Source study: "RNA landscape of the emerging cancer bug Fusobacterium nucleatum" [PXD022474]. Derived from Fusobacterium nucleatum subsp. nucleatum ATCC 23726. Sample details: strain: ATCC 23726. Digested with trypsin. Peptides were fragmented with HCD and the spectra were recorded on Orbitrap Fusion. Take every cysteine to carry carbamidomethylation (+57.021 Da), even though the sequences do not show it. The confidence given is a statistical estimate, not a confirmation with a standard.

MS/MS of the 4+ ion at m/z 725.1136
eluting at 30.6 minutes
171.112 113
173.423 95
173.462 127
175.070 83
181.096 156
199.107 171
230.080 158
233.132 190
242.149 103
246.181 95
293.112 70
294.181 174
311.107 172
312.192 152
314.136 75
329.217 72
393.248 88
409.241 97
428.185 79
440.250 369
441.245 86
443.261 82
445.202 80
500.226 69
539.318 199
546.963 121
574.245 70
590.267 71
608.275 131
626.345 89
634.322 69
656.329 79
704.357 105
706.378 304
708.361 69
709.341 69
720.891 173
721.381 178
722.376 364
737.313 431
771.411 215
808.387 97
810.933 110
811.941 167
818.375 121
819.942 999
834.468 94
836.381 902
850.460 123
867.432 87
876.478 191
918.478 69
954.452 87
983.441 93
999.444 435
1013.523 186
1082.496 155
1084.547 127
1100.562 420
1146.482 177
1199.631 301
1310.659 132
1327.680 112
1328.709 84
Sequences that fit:
  DSNKYEVYM[+15.9949]LPTLQVSYKP[+15.9949]TDFVK [moderate]
Labelled peaks: 246.181 (y2), 393.248 (y3), 722.376 (y6), 850.460 (y7), 1013.523 (y8), 1100.562 (y9), 1199.631 (y10), 1327.680 (y11), 720.891 (y12^2), 771.411 (y13^2), 819.942 (y14^2), 546.963 (y14^3), 876.478 (y15^2), 445.202 (b4), 608.275 (b5), 737.313 (b6), 836.381 (b7), 999.444 (b8), 500.226 (b8^2), 1146.482 (b9), 704.357 (y6-H2O), 1310.659 (y11-NH3), 810.933 (y14-H2O^2), 428.185 (b4-NH3), 590.267 (b5-H2O), 818.375 (b7-H2O), 175.070 (a2), 808.387 (a7), 171.112 (int(PT-CO)), 181.096 (int(PT-H2O)), 199.107 (int(PT)), 242.149 (int(LQ)), 293.112 (int(YE)), 294.181 (int(LPT-H2O)), 311.107 (int(YM[+15.9949])), 312.192 (int(LPT)), 440.250 (int(PTLQ)), 539.318 (int(PTLQV))